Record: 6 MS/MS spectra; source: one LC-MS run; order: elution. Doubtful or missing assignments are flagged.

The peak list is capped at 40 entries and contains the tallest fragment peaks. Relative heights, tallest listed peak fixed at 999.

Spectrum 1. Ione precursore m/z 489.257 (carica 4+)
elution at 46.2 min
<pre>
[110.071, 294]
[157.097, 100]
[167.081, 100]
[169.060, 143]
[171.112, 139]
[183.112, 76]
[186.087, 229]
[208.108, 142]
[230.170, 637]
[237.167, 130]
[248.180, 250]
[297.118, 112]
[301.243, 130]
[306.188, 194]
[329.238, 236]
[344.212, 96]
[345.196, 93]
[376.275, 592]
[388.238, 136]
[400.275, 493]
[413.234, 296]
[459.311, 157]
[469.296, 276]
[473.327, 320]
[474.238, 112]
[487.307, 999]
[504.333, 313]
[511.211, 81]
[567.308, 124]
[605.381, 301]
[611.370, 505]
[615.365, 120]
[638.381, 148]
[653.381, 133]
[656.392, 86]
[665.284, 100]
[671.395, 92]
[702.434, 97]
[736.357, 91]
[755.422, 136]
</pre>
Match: [+229.1629]-VASPSQGQVGSSS[+79.9663]PK[+229.1629] - 0.50; or [+229.1629]-VASPSQGQVGS[+79.9663]SSPK[+229.1629] - 0.20; or [+229.1629]-VASPSQGQVGSS[+79.9663]SPK[+229.1629] - 0.15; or something else - 0.15
These differ only in where the modification sits.
Labelled peaks, assuming the first:
<pre>
[110.071, 294] (none)
[157.097, 100] (internal VG)
[167.081, 100] (none)
[169.060, 143] (none)
[171.112, 139] (none)
[183.112, 76] (none)
[186.087, 229] (internal QG)
[208.108, 142] (none)
[230.170, 637] (cleaved tag)
[237.167, 130] (y2(2+))
[248.180, 250] (none)
[297.118, 112] (none)
[301.243, 130] (a1)
[306.188, 194] (none)
[329.238, 236] (b1)
[344.212, 96] (none)
[345.196, 93] (none)
[376.275, 592] (y1)
[388.238, 136] (none)
[400.275, 493] (b2)
[413.234, 296] (none)
[459.311, 157] (a3)
[469.296, 276] (b3-18)
[473.327, 320] (y2)
[474.238, 112] (none)
[487.307, 999] (b3)
[504.333, 313] (none)
[511.211, 81] (none)
[567.308, 124] (none)
[605.381, 301] (none)
[611.370, 505] (none)
[615.365, 120] (none)
[638.381, 148] (none)
[653.381, 133] (b5-18)
[656.392, 86] (none)
[665.284, 100] (none)
[671.395, 92] (b5)
[702.434, 97] (none)
[736.357, 91] (none)
[755.422, 136] (none)
</pre>

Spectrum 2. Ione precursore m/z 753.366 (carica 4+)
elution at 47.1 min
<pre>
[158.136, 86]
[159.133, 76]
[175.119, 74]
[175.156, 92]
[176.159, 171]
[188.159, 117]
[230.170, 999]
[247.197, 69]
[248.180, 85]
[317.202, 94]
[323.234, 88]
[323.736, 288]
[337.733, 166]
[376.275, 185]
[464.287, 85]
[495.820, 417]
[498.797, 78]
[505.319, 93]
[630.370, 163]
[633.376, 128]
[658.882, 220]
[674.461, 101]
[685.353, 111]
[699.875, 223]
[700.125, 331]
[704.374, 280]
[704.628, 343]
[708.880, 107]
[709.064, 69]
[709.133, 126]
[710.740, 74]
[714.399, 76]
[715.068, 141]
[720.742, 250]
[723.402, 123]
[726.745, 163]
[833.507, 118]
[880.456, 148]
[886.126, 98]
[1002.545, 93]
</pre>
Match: [+229.1629]-SK[+229.1629]PS[+79.9663]SS[+79.9663]EEDEGPGDK[+229.1629]QEK[+229.1629] - 0.45; or [+229.1629]-SK[+229.1629]PSS[+79.9663]S[+79.9663]EEDEGPGDK[+229.1629]QEK[+229.1629] - 0.45; or [+229.1629]-SK[+229.1629]PS[+79.9663]S[+79.9663]SEEDEGPGDK[+229.1629]QEK[+229.1629] - 0.05
These differ only in where the modification sits.
Labelled peaks, assuming the first:
<pre>
[158.136, 86] (none)
[159.133, 76] (none)
[175.119, 74] (none)
[175.156, 92] (none)
[176.159, 171] (none)
[188.159, 117] (none)
[230.170, 999] (cleaved tag)
[247.197, 69] (none)
[248.180, 85] (none)
[317.202, 94] (b1)
[323.234, 88] (none)
[323.736, 288] (none)
[337.733, 166] (b2(2+))
[376.275, 185] (y1)
[464.287, 85] (b5-98(2+))
[495.820, 417] (y4(2+))
[498.797, 78] (none)
[505.319, 93] (y2)
[630.370, 163] (y7(2+))
[633.376, 128] (y3)
[658.882, 220] (y8(2+))
[674.461, 101] (b2)
[685.353, 111] (none)
[699.875, 223] (none)
[700.125, 331] (none)
[704.374, 280] (none)
[704.628, 343] (none)
[708.880, 107] (none)
[709.064, 69] (none)
[709.133, 126] (none)
[710.740, 74] (none)
[714.399, 76] (y9-18(2+))
[715.068, 141] (none)
[720.742, 250] (none)
[723.402, 123] (y9(2+))
[726.745, 163] (none)
[833.507, 118] (none)
[880.456, 148] (none)
[886.126, 98] (none)
[1002.545, 93] (none)
</pre>

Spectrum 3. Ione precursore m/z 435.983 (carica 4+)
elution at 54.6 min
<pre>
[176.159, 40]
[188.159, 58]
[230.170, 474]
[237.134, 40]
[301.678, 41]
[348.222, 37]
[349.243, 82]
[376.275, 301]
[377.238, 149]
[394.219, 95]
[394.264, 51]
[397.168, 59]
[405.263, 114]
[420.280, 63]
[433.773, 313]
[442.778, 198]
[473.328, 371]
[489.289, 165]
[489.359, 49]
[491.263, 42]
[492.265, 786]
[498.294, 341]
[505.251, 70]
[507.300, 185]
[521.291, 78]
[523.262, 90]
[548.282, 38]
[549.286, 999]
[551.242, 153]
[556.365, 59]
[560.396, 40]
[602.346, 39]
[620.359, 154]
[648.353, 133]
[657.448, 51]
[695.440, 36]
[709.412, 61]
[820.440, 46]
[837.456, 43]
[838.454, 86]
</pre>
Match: [+229.1629]-FDGVEGPRT[+79.9663]PK[+229.1629] - 0.99
Modifications: a TMT 6/10/11-plex tag on the N-terminus, phosphorylation on T9 and a TMT 6/10/11-plex tag on K11
Formula: C69[13C]8H124N17[15N]2O24P
Theoretical neutral mass: 1739.9013 Da
Order not shown by the fragments: E5-T9
Labelled peaks:
<pre>
[176.159, 40] (none)
[188.159, 58] (none)
[230.170, 474] (cleaved tag)
[237.134, 40] (none)
[301.678, 41] (none)
[348.222, 37] (none)
[349.243, 82] (a1)
[376.275, 301] (y1)
[377.238, 149] (b1)
[394.219, 95] (none)
[394.264, 51] (none)
[397.168, 59] (none)
[405.263, 114] (y5-98(2+))
[420.280, 63] (none)
[433.773, 313] (y6-98(2+))
[442.778, 198] (none)
[473.328, 371] (y2)
[489.289, 165] (none)
[489.359, 49] (none)
[491.263, 42] (none)
[492.265, 786] (b2)
[498.294, 341] (y7-98(2+))
[505.251, 70] (none)
[507.300, 185] (none)
[521.291, 78] (a3)
[523.262, 90] (none)
[548.282, 38] (none)
[549.286, 999] (b3)
[551.242, 153] (none)
[556.365, 59] (y3-98)
[560.396, 40] (none)
[602.346, 39] (none)
[620.359, 154] (a4)
[648.353, 133] (b4)
[657.448, 51] (none)
[695.440, 36] (none)
[709.412, 61] (none)
[820.440, 46] (none)
[837.456, 43] (none)
[838.454, 86] (none)
</pre>

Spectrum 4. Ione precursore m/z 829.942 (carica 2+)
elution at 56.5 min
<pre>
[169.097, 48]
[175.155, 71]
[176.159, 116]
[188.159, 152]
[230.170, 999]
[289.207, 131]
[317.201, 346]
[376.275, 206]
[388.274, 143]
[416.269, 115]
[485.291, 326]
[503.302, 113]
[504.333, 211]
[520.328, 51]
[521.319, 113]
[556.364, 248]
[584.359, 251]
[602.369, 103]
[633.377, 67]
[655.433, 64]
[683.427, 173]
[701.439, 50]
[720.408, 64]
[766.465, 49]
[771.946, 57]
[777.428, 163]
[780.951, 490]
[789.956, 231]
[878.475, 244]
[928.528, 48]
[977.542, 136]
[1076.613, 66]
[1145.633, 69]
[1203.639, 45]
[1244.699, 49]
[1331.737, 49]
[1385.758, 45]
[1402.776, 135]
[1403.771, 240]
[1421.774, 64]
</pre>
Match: [+229.1629]-SVS[+79.9663]VVTGSEQK[+229.1629] - 0.98
Modifications: a TMT 6/10/11-plex tag on the N-terminus, phosphorylation on S3 and a TMT 6/10/11-plex tag on K11
Formula: C62[13C]8H122N15[15N]2O26P
Theoretical neutral mass: 1657.8694 Da
Order not shown by the fragments: none
Labelled peaks:
<pre>
[169.097, 48] (none)
[175.155, 71] (none)
[176.159, 116] (none)
[188.159, 152] (none)
[230.170, 999] (cleaved tag)
[289.207, 131] (a1)
[317.201, 346] (b1)
[376.275, 206] (y1)
[388.274, 143] (a2)
[416.269, 115] (b2)
[485.291, 326] (b3-98)
[503.302, 113] (none)
[504.333, 211] (y2)
[520.328, 51] (none)
[521.319, 113] (none)
[556.364, 248] (none)
[584.359, 251] (b4-98)
[602.369, 103] (none)
[633.377, 67] (y3)
[655.433, 64] (none)
[683.427, 173] (b5-98)
[701.439, 50] (none)
[720.408, 64] (y4)
[766.465, 49] (none)
[771.946, 57] (none)
[777.428, 163] (y5)
[780.951, 490] (parent-98(2+))
[789.956, 231] (none)
[878.475, 244] (y6)
[928.528, 48] (b8-98)
[977.542, 136] (y7)
[1076.613, 66] (y8)
[1145.633, 69] (y9-98)
[1203.639, 45] (none)
[1244.699, 49] (y10-98)
[1331.737, 49] (none)
[1385.758, 45] (none)
[1402.776, 135] (none)
[1403.771, 240] (none)
[1421.774, 64] (none)
</pre>

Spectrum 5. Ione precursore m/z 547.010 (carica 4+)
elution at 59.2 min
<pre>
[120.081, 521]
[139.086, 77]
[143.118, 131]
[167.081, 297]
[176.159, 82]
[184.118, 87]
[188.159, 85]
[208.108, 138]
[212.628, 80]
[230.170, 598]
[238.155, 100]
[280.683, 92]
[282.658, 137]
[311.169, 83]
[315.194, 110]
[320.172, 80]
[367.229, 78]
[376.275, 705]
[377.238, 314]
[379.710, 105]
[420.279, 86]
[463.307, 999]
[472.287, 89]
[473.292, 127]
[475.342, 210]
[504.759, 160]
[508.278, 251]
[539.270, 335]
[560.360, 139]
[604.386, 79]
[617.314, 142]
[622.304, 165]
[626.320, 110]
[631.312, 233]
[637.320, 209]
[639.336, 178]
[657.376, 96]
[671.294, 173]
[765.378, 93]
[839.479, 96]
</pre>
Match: [+229.1629]-FMEQSRS[+79.9663]PSVS[+79.9663]PSK[+229.1629] - 0.90
Modifications: a TMT 6/10/11-plex tag on the N-terminus, phosphorylation on S7, phosphorylation on S11 and a TMT 6/10/11-plex tag on K14
Formula: C82[13C]8H149N21[15N]2O33P2S
Theoretical neutral mass: 2184.0093 Da
Order not shown by the fragments: S5-R6, S7-S11
Labelled peaks:
<pre>
[120.081, 521] (F immonium)
[139.086, 77] (none)
[143.118, 131] (none)
[167.081, 297] (none)
[176.159, 82] (none)
[184.118, 87] (none)
[188.159, 85] (none)
[208.108, 138] (none)
[212.628, 80] (none)
[230.170, 598] (cleaved tag)
[238.155, 100] (none)
[280.683, 92] (y3(2+))
[282.658, 137] (none)
[311.169, 83] (none)
[315.194, 110] (y4-98(2+))
[320.172, 80] (none)
[367.229, 78] (none)
[376.275, 705] (y1)
[377.238, 314] (b1)
[379.710, 105] (none)
[420.279, 86] (none)
[463.307, 999] (y2)
[472.287, 89] (none)
[473.292, 127] (none)
[475.342, 210] (none)
[504.759, 160] (b6(2+))
[508.278, 251] (b2)
[539.270, 335] (b7-98(2+))
[560.360, 139] (y3)
[604.386, 79] (none)
[617.314, 142] (none)
[622.304, 165] (none)
[626.320, 110] (none)
[631.312, 233] (b9-98(2+))
[637.320, 209] (b3)
[639.336, 178] (none)
[657.376, 96] (none)
[671.294, 173] (b9-18(2+))
[765.378, 93] (b4)
[839.479, 96] (none)
</pre>

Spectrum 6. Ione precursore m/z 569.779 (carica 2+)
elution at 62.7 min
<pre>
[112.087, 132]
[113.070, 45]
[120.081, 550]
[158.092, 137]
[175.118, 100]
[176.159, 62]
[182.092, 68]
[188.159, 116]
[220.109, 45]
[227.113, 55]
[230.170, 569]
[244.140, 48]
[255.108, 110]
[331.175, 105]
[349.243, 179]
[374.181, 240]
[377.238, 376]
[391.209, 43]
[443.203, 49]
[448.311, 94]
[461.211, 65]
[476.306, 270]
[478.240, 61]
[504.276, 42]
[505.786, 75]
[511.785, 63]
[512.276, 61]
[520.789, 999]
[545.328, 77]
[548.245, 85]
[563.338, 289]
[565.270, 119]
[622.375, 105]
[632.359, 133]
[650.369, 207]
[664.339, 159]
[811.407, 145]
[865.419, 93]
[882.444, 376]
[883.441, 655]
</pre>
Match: [+229.1629]-FVSSFS[+79.9663]R - 0.99
Modifications: a TMT 6/10/11-plex tag on the N-terminus and phosphorylation on S6
Formula: C46[13C]4H77N11[15N]O16P
Theoretical neutral mass: 1137.5423 Da
Order not shown by the fragments: F5-S6
Labelled peaks:
<pre>
[112.087, 132] (R-17 immonium)
[113.070, 45] (none)
[120.081, 550] (F immonium)
[158.092, 137] (y1-17)
[175.118, 100] (y1)
[176.159, 62] (none)
[182.092, 68] (none)
[188.159, 116] (none)
[220.109, 45] (none)
[227.113, 55] (none)
[230.170, 569] (cleaved tag)
[244.140, 48] (y2-98)
[255.108, 110] (none)
[331.175, 105] (none)
[349.243, 179] (a1)
[374.181, 240] (none)
[377.238, 376] (b1)
[391.209, 43] (y3-98)
[443.203, 49] (none)
[448.311, 94] (a2)
[461.211, 65] (none)
[476.306, 270] (b2)
[478.240, 61] (y4-98)
[504.276, 42] (none)
[505.786, 75] (none)
[511.785, 63] (none)
[512.276, 61] (none)
[520.789, 999] (parent-98(2+))
[545.328, 77] (b3-18)
[548.245, 85] (none)
[563.338, 289] (b3)
[565.270, 119] (y5-98)
[622.375, 105] (a4)
[632.359, 133] (b4-18)
[650.369, 207] (b4)
[664.339, 159] (y6-98)
[811.407, 145] (none)
[865.419, 93] (none)
[882.444, 376] (none)
[883.441, 655] (none)
</pre>

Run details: The biological material was derived from Homo sapiens. The sample: material: biliary tract cancer cells; strain: KKU-100; time: 30 min; extract: Fe(III)-IMAC phosphopeptide enrichment. Cleavage enzyme: trypsin. Tandem mass spectra were obtained on Q Exactive.